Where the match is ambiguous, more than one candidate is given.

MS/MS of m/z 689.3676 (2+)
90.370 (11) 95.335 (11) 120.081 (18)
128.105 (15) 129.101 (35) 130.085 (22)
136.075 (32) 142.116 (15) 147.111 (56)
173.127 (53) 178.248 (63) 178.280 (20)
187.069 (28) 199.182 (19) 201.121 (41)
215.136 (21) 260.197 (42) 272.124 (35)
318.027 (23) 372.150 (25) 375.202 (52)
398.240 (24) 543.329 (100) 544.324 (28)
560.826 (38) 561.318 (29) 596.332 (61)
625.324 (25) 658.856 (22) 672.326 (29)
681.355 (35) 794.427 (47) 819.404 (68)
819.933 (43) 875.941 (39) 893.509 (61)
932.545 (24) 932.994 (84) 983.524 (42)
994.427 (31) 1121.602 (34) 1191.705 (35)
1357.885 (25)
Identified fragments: 147.11 [y_1] | 260.20 [y_2] | 543.33 [y_4] | 794.43 [y_6] | 893.51 [y_7] | 560.83 [y_10^2] | 596.33 [y_11^2] | 187.07 [b_2] | 372.15 [b_5] | 129.10 [y_1-H2O] | 130.09 [y_1-NH3]
Possible peptides:
1. ADAGGLVNHPWLK (prob. 0.99)
Intensity explained: 33%
Neutral mass: 1376.721 Da
Order not shown by the fragments: A1-D2, N8-H9, P10-W11

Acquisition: Sample details: organism: Saccharomyces cerevisiae. The enzyme used for digestion was trypsin. Ions fragmented via HCD.